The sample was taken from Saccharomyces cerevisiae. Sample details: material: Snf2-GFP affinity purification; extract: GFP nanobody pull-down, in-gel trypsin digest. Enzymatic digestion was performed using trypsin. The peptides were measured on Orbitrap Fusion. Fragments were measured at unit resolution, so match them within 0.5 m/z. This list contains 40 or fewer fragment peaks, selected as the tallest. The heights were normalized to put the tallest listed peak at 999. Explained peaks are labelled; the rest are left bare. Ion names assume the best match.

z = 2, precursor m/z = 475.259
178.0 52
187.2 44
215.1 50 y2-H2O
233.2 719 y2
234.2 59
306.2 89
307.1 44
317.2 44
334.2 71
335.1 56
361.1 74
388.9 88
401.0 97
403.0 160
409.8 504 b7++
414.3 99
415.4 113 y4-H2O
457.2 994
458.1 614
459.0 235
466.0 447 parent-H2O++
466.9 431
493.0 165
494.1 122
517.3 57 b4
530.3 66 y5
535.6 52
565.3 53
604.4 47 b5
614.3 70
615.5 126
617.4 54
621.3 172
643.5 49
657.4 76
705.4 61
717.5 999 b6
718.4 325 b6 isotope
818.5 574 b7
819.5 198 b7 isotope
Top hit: (cam)-HPQPSITL (30%); H(cam)PQPSITL (30%); other (40%)
The site of the modification is ambiguous.
Measured neutral mass: 948.503 Da